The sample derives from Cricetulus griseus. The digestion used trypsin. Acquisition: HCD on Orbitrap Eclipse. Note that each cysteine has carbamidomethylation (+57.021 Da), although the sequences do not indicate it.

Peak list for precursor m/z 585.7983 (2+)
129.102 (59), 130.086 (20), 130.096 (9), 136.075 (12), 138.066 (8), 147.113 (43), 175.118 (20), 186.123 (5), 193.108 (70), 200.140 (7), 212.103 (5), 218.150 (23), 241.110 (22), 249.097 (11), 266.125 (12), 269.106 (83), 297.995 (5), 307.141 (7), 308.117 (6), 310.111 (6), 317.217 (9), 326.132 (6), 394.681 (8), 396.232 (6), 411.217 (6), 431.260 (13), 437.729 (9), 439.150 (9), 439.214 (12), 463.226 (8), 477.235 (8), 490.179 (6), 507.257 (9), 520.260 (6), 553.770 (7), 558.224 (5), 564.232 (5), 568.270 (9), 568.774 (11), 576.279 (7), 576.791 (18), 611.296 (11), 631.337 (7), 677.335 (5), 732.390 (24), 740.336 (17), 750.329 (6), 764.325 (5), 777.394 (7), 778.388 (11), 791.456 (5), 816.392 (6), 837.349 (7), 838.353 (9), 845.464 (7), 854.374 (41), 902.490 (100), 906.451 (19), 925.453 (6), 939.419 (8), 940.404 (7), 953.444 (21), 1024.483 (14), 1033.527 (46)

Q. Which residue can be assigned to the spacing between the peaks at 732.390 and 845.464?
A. With a residue mass of 113.084, leucine or isoleucine (L/I) matches the gap of 113.074.

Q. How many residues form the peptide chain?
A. The peptide has 11 residues.

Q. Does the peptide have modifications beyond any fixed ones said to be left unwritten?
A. No, there is none to report.

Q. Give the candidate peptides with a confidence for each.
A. HMGITAENVAK
ID confidence: firm

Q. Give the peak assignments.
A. 147.113 y1, 218.150 y2, 317.217 y3, 431.260 y4, 631.337 y6, 732.390 y7, 845.464 y8, 902.490 y9, 1033.527 y10, 269.106 b2, 326.132 b3, 439.214 b4, 611.296 b6, 740.336 b7, 854.374 b8, 953.444 b9, 477.235 b9++, 1024.483 b10, 129.102 y1-H2O, 130.086 y1-NH3, 200.140 y2-H2O, 308.117 b3-H2O, 837.349 b8-NH3, 241.110 a2, 411.217 a4, 925.453 a9, 576.791 precursor-H2O++

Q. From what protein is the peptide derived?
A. Acetyl-CoA acetyltransferase, cytosolic (LOC100760000, G3HGP4), residues 159 to 169; the same sequence is also encoded elsewhere (other genes: 1).

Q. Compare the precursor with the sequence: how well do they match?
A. The theoretical value, m/z 585.8004, yields a relative error of -3.6 ppm.